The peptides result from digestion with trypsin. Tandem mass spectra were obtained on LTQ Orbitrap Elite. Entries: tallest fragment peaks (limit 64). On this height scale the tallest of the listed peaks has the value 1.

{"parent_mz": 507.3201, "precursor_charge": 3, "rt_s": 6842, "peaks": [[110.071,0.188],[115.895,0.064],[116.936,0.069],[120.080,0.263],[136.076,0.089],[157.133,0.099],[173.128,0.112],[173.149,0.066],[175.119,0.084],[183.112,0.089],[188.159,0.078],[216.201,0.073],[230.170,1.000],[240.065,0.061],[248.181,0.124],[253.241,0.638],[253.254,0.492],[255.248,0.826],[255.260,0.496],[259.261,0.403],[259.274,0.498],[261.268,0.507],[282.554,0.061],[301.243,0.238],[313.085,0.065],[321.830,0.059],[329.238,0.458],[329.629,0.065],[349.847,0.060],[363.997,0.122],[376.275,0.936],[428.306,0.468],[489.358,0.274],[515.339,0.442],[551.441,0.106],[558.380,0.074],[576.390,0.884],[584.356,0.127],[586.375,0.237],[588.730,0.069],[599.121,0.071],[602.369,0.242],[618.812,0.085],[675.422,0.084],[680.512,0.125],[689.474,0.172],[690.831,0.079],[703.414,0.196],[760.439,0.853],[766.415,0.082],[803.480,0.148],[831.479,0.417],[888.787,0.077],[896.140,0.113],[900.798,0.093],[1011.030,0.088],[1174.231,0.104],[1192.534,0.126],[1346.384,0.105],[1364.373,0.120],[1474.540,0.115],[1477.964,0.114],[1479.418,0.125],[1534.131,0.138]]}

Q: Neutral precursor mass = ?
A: 1518.938 Da, i.e. (m/z − 1.00728) × 3.

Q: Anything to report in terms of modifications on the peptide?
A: Yes. Modification list: a TMT 6/10/11-plex tag on the N-terminus and a TMT 6/10/11-plex tag on K11.

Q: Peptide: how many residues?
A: 11 residues long.

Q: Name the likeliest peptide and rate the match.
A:
1. (tmt)-VVSSTGALSLK(tmt), 99%

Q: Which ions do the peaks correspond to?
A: 230.170 = whole tag, 376.275 = y1, 576.390 = y3, 760.439 = b6, 428.306 = b2, 329.238 = b1, 515.339 = b3, 831.479 = b7, 489.358 = y2, 602.369 = b4, 301.243 = a1, 703.414 = b5, 689.474 = y4, 803.480 = a7, 584.356 = b4-H2O, 675.422 = a5, 558.380 = y3-H2O

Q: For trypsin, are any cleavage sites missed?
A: No site was missed.

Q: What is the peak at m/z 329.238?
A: m/z 329.238 = b1; the first residue (V), charge 1+.

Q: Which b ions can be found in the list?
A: b1, b2, b3, b4, b5, b6 and b7.

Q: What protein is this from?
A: Dihydrolipoyl dehydrogenase (MGAL_10B044191, A0A8B6DQH5), residues 196 to 206.